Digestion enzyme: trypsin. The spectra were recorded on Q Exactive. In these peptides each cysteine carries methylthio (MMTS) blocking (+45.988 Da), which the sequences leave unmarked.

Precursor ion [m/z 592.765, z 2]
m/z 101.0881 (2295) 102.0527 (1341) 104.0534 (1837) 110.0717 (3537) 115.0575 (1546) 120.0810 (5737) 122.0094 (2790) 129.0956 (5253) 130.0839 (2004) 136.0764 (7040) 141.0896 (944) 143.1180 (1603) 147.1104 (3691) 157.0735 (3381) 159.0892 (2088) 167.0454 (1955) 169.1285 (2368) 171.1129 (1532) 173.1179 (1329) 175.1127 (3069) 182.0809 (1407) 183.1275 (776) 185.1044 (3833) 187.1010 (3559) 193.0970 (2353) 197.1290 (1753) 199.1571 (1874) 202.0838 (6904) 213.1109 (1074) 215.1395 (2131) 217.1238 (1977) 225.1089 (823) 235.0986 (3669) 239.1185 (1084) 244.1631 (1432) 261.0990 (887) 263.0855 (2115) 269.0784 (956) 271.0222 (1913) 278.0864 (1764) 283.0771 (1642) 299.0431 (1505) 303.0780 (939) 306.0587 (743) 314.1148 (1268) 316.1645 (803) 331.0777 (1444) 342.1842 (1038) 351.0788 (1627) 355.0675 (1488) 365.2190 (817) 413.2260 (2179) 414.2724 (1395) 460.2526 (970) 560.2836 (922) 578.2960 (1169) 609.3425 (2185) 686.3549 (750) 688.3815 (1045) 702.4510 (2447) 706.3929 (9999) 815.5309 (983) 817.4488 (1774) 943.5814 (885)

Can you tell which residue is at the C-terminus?
Lysine, i.e. K.

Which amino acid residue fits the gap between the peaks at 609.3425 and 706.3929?
Spacing 97.0504 -> proline (P), residue mass 97.0528.

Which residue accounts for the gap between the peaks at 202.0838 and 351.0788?
The observed gap, 148.9950, agrees with the residue mass of cysteine (C) with methylthio (MMTS) blocking, 148.9969.

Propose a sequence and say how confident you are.
SNCQPPFAFK, 0.99

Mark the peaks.
120.0810 F immonium, 130.0839 y1-NH3, 147.1104 y1, 202.0838 b2, 316.1645 int PFA, 342.1842 int PPF, 351.0788 b3, 365.2190 y3, 560.2836 int PPFAF, 609.3425 y5, 706.3929 y6

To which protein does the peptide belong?
Integrin beta (ITGB2, A0A8V0YJ29), residues 228 to 237 (shared; other genes: 1).

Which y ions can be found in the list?
y1, y3, y5 and y6.

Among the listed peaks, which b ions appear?
b2 and b3.

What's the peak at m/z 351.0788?
That's b3 at m/z 351.0788, in other words the first 3 residues (SNC), charge 1+.